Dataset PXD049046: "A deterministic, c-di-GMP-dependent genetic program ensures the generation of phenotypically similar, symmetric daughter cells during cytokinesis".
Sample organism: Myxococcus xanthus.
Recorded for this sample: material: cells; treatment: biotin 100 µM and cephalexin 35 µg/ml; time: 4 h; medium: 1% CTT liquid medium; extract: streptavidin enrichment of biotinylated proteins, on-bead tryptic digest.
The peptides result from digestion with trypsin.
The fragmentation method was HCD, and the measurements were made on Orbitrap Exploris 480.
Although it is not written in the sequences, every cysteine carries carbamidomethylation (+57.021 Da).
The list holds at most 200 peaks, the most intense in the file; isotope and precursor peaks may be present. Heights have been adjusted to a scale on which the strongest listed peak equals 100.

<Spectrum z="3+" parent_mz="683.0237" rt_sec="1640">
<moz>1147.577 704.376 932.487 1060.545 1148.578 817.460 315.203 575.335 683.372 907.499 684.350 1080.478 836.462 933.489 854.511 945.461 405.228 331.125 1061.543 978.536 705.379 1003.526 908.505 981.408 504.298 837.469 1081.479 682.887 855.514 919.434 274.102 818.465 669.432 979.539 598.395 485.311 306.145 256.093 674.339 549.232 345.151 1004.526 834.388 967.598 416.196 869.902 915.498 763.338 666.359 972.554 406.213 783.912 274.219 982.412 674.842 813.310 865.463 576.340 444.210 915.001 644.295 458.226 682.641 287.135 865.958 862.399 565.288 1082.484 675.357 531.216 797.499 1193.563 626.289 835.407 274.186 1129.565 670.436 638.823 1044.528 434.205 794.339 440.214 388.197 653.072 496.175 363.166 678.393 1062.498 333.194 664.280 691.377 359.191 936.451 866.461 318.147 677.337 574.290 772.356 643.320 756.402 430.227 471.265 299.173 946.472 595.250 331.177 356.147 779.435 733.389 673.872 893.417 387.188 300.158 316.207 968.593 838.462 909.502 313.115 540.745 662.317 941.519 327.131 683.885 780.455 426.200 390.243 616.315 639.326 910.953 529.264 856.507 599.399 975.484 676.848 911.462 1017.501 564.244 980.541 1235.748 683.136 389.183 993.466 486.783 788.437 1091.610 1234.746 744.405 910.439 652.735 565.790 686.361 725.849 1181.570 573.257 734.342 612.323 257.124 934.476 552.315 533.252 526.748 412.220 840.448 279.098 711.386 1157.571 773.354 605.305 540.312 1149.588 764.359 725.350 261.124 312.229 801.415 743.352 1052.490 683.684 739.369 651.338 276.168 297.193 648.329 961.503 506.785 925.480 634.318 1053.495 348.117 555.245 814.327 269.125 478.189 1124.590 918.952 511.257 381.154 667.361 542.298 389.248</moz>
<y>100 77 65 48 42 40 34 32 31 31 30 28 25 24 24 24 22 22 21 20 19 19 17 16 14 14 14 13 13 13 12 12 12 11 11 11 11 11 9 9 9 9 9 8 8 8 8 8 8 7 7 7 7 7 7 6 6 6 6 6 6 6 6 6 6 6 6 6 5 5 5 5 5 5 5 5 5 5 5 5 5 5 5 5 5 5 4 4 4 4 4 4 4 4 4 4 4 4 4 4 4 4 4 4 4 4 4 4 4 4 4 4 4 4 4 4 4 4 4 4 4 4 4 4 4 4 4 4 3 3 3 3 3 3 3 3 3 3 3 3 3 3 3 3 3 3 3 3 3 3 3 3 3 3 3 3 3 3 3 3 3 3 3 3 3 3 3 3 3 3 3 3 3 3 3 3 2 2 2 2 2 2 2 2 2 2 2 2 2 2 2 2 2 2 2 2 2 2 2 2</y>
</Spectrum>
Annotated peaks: 315.203 y(3) +PAK, 485.311 y(5) +GL, 598.395 y(6) +L, 669.432 y(7) +A, 797.499 y(8) +Q, 854.511 y(9) +G, 967.598 y(10) +I, 1234.746 y(13) +PAV, 779.435 y(16) 2+ +AHD, 865.463 y(18) 2+ +DG, 915.001 y(19) 2+ +V, 318.147 b(3) +SMV, 813.310 b(8), 981.408 b(10) +PA, 1080.478 b(11) +V, 540.745 b(11) 2+, 1193.563 b(12) +I, 725.350 b(15) 2+ +GQA, 297.193 y(3)-H2O, 780.455 y(8)-NH3, 1052.490 a(11), 316.207 y(3) isotope, 599.399 y(6) isotope, 670.436 y(7) isotope, 725.849 b(15) 2+ isotope, 855.514 y(9) isotope, 865.958 y(18) 2+ isotope, 866.461 y(18) 2+ 2nd isotope, 915.498 y(19) 2+ isotope, 968.593 y(10) isotope, 982.412 b(10) isotope, 1053.495 a(11) isotope, 1081.479 b(11) isotope, 1082.484 b(11) 2nd isotope, 1235.748 y(13) isotope
Top hit: SMVDGAHDPAVIGQALGLPAK 99%
Mods: none
Molecular formula: C89H147N25O28S
Precursor mass error: -3.7 ppm
Matched intensity: 17%
Cleavages seen: 12 of 20
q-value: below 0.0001
From protein: Lipoprotein (BHS09_35600, A0AAE6G7A1)
Protein's organism: Myxococcus xanthus
Order taken from the database: S1-M2, D4-G5, A6-D8, P9-A10, G17-L18, P19-K21
Probable second peptide in the scan: AFSGADIEAVMVR, 2+, precursor 683.34. Ions: 274.186 y(2), 306.145 b(3), 363.166 b(4), 405.228 y(3), 434.205 b(5), 504.298 y(4), 549.232 b(6), 575.335 y(5), 662.317 b(7), 704.376 y(6), 817.460 y(7), 862.399 b(9), 932.487 y(8), 1003.526 y(9), 1060.545 y(10), 1147.577 y(11)